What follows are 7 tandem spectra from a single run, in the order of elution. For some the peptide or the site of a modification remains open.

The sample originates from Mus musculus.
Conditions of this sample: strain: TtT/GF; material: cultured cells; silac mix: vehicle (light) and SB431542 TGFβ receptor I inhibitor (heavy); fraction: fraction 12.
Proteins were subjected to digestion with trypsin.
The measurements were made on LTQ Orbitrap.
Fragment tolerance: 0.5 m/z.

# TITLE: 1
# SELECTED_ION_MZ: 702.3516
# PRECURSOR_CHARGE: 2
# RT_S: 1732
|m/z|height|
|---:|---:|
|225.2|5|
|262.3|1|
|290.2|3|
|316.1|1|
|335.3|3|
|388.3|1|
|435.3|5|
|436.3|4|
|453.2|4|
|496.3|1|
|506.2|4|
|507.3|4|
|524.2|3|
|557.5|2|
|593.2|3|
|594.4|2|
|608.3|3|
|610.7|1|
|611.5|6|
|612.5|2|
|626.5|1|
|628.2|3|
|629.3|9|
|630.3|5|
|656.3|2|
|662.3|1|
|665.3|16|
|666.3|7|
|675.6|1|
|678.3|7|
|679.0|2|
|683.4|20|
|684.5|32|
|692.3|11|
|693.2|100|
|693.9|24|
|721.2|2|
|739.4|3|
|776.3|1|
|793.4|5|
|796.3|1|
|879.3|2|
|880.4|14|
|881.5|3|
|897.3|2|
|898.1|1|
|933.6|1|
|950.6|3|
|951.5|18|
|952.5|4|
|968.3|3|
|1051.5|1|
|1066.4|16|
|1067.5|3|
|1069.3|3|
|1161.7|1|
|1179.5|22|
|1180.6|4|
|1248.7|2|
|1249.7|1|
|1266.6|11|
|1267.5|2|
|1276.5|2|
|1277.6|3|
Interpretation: HSLDASQGTATGPR(+6.02)
Match confidence: 99%
Observed mass: 1402.689 Da
Fragment annotation:
- 225.2: b2
- 335.3: y3
- 453.2: b4
- 506.2: b5-H2O
- 524.2: b5
- 593.2: b6-H2O
- 608.3: y6
- 665.3: y7
- 666.3: y7 13C
- 693.2: p-H2O++
- 739.4: b7
- 793.4: y8
- 796.3: b8
- 879.3: b9-H2O
- 880.4: y9
- 881.5: y9 13C
- 951.5: y10
- 952.5: y10 13C
- 968.3: b10
- 1051.5: b11-H2O
- 1066.4: y11
- 1067.5: y11 13C
- 1069.3: b11
- 1179.5: y12
- 1180.6: y12 13C
- 1248.7: y13-H2O
- 1249.7: y13-H2O 13C
- 1266.6: y13
- 1267.5: y13 13C

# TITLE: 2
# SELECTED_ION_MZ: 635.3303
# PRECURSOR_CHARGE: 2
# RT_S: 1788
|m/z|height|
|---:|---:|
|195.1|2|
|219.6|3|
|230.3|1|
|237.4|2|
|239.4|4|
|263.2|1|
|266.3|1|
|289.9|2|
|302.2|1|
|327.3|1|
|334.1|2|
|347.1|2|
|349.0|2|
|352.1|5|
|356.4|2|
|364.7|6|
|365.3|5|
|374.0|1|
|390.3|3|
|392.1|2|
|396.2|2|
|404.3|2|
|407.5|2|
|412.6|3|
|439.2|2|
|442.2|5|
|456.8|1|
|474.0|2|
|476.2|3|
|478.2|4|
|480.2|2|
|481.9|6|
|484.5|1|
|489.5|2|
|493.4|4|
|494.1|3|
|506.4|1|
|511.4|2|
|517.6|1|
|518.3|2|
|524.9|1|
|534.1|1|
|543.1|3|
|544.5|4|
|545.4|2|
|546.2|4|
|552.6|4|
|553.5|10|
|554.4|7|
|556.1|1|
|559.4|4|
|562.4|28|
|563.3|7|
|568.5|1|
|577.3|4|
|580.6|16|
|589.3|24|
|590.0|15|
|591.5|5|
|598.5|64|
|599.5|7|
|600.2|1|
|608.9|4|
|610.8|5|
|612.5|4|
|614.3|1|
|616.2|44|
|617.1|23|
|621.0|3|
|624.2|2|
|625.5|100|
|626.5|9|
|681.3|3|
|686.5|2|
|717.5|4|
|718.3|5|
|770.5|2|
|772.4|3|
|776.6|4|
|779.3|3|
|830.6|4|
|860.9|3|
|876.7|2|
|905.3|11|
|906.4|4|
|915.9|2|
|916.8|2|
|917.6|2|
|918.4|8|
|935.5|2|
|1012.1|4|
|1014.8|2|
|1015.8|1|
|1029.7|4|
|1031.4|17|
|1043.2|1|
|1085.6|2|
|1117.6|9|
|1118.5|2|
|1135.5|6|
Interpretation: THLSLSHEPDK(+6.02)
Match confidence: 60%
Observed mass: 1268.646 Da
Fragment annotation:
- 347.1: y3-H2O
- 352.1: b3
- 365.3: y3
- 476.2: y4-H2O
- 494.1: y4
- 718.3: y6
- 905.3: b8
- 906.4: b8 13C
- 918.4: y8
- 1031.4: y9
- 1117.6: b10
- 1118.5: b10 13C

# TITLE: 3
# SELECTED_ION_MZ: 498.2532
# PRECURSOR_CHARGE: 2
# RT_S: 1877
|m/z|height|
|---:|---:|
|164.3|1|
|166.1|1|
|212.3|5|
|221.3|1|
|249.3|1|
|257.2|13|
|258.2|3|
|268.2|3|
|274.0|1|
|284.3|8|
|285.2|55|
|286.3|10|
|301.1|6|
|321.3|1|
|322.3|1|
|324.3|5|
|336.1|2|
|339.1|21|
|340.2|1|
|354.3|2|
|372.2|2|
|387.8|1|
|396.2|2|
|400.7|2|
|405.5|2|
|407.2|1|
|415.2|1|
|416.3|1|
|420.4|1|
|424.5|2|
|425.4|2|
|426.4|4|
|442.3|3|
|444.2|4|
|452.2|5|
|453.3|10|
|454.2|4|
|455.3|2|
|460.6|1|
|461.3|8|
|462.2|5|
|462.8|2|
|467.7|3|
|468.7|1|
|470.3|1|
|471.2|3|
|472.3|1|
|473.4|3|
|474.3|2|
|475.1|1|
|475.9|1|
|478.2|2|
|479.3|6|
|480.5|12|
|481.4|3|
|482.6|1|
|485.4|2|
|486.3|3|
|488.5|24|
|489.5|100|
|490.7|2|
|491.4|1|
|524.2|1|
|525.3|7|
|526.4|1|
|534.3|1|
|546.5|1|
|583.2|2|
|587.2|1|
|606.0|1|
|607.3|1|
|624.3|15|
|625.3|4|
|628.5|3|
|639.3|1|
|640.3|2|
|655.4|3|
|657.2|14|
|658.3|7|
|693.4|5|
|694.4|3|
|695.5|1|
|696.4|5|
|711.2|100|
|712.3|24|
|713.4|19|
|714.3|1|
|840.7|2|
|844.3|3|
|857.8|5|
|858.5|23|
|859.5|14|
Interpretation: HFSVADASR(+6.02)
Match confidence: 99%
Observed mass: 994.492 Da
Fragment annotation:
- 257.2: a2
- 268.2: y2
- 285.2: b2
- 339.1: y3
- 453.3: b4-H2O
- 471.2: b4
- 472.3: b4 13C
- 489.5: p-H2O++
- 525.3: y5
- 526.4: y5 13C
- 624.3: y6
- 625.3: y6 13C
- 657.2: b6
- 658.3: b6 13C
- 693.4: y7-H2O
- 711.2: y7
- 712.3: y7 13C
- 858.5: y8
- 859.5: y8 13C

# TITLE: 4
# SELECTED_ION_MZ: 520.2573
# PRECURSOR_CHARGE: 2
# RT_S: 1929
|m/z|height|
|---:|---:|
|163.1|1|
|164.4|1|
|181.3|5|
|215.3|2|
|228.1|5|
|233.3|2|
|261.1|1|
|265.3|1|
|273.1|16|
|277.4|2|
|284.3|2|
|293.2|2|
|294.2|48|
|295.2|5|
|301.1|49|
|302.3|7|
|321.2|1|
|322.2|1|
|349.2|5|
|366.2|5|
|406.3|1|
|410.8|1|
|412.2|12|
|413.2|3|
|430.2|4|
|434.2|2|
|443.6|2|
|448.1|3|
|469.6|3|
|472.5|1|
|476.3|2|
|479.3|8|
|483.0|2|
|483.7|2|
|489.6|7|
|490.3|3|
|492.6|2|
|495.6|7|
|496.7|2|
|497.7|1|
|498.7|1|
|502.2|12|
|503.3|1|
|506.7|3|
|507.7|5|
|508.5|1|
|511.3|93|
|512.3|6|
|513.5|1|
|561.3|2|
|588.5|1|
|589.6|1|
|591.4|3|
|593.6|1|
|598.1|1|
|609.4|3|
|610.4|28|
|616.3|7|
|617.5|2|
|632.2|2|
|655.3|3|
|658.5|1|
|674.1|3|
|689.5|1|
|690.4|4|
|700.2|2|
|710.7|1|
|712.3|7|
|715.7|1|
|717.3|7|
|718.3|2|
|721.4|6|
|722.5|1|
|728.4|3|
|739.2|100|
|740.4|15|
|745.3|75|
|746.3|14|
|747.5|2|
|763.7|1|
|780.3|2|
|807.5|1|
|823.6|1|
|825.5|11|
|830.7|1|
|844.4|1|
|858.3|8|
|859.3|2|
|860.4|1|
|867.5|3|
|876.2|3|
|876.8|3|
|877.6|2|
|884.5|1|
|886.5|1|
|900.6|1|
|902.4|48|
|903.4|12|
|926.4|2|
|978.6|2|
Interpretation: HYEMLANR(+6.02)
Match confidence: 99%
Observed mass: 1038.500 Da
Fragment annotation:
- 273.1: a2
- 301.1: b2
- 349.2: y3-NH3
- 366.2: y3
- 412.2: b3-H2O
- 413.2: b3-H2O 13C
- 430.2: b3
- 479.3: y4
- 511.3: p-H2O++
- 561.3: b4
- 610.4: y5
- 674.1: b5
- 717.3: a6
- 721.4: y6-H2O
- 722.5: y6-H2O 13C
- 739.2: y6
- 740.4: y6 13C
- 745.3: b6
- 746.3: b6 13C
- 859.3: b7
- 860.4: b7 13C
- 902.4: y7
- 903.4: y7 13C

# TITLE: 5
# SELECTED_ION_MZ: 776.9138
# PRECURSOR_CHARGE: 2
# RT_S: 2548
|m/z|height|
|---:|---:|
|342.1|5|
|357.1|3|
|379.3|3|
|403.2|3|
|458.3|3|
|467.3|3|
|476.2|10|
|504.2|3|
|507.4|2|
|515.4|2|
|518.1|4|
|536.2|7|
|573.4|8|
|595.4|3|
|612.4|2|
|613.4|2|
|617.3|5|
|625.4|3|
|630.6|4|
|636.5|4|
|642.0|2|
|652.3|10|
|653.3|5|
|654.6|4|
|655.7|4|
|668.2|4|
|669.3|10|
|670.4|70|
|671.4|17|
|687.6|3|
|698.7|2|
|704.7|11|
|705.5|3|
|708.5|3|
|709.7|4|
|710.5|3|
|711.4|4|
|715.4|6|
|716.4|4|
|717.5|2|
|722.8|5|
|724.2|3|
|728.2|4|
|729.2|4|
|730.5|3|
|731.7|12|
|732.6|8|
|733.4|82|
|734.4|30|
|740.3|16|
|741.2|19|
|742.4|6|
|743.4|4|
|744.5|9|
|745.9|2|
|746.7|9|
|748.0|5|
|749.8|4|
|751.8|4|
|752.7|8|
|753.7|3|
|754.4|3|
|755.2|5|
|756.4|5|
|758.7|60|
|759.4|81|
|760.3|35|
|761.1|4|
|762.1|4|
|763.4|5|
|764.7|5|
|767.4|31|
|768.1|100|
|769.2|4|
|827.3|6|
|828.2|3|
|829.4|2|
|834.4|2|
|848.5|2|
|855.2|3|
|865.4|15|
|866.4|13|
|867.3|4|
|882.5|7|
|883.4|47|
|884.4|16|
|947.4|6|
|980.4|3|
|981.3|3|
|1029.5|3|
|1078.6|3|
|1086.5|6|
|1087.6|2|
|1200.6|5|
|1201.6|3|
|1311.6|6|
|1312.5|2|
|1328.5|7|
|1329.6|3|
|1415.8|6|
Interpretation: HSQNGFIVPPPPEK(+6.02)
Match confidence: 99%
Observed mass: 1551.813 Da
Fragment annotation:
- 379.3: y3
- 458.3: y4-H2O
- 467.3: b4
- 476.2: y4
- 573.4: y5
- 652.3: y6-H2O
- 670.4: y6
- 768.1: p-H2O++
- 865.4: b8-H2O or y8-NH3
- 882.5: y8
- 883.4: b8
- 884.4: b8 13C
- 980.4: b9
- 1029.5: y9
- 1200.6: y11
- 1201.6: y11 13C
- 1415.8: y13

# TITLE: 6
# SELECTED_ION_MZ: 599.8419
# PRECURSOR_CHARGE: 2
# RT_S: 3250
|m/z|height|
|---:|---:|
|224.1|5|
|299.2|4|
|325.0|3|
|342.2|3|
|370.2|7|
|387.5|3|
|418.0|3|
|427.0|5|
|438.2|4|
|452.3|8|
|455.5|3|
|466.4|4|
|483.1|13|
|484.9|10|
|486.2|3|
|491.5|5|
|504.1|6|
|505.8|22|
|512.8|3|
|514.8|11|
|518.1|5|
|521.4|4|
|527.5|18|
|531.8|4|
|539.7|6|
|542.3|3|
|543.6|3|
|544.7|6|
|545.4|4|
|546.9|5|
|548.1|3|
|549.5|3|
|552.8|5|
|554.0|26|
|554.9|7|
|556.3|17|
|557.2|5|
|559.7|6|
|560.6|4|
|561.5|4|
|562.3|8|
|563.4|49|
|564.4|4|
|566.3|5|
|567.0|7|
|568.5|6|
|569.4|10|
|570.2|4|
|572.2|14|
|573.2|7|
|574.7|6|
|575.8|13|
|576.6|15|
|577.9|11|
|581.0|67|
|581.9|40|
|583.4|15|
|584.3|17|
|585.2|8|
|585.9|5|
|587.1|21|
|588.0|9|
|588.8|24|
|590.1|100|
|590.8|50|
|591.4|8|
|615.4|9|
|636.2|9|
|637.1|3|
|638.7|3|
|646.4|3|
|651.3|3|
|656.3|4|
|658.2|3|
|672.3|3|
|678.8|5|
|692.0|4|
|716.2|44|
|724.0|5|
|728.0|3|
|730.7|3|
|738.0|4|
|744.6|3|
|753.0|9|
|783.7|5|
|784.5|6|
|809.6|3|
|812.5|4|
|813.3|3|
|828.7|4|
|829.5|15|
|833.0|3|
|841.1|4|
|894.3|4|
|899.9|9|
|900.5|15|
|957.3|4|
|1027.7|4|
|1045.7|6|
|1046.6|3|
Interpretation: LGQALTEVYAK(+6.02)
Match confidence: 99%
Observed mass: 1197.669 Da
Fragment annotation:
- 224.1: y2
- 299.2: b3
- 342.2: a4
- 483.1: b5
- 486.2: y4
- 505.8: y9-H2O++
- 514.8: y9++
- 556.3: a6
- 566.3: b6-H2O
- 584.3: b6
- 585.2: b6 13C
- 590.8: p-H2O++
- 615.4: y5
- 716.2: y6
- 829.5: y7
- 900.5: y8

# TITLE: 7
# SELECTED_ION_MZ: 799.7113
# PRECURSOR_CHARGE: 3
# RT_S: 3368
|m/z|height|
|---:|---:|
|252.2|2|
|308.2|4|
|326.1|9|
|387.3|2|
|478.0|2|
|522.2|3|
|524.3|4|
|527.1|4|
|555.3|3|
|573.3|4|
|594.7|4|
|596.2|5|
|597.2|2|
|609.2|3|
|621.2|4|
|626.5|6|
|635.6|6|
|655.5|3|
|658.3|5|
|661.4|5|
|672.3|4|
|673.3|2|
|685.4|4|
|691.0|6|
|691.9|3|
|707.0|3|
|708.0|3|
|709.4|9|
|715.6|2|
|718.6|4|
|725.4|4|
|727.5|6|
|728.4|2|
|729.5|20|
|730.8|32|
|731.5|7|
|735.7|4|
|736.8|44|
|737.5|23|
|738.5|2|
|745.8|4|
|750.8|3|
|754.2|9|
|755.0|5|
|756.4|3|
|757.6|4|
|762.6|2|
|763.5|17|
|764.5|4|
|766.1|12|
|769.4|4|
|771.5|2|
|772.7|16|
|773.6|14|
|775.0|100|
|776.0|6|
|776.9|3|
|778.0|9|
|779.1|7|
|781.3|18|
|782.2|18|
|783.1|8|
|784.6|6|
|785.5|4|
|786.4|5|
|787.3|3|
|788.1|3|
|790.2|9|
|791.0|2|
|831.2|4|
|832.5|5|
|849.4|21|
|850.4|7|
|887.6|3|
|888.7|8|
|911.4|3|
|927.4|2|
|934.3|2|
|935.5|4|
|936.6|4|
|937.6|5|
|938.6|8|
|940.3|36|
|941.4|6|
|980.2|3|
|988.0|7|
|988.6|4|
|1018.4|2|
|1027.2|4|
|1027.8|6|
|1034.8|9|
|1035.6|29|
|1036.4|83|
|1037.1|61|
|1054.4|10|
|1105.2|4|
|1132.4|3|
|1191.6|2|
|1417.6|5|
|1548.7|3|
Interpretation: TSHPVVIDMPEHNPGQMGGTMR(+6.02)
Match confidence: 99%
Observed mass: 2396.112 Da
Fragment annotation:
- 326.1: b3
- 522.2: b5
- 527.1: y5
- 621.2: b6
- 658.3: y6
- 672.3: b12++
- 709.4: y13++
- 729.5: b13++
- 736.8: y20+++
- 766.1: y21+++ or y14-H2O++
- 775.0: y14++
- 778.0: b14++
- 786.4: y7
- 849.4: b8
- 850.4: b8 13C
- 888.7: y16++
- 938.6: y17++
- 940.3: y9
- 941.4: y9 13C
- 988.0: y18++
- 1036.4: y19++
- 1054.4: y10
- 1105.2: y20++
- 1191.6: y11
- 1417.6: y13
- 1548.7: y14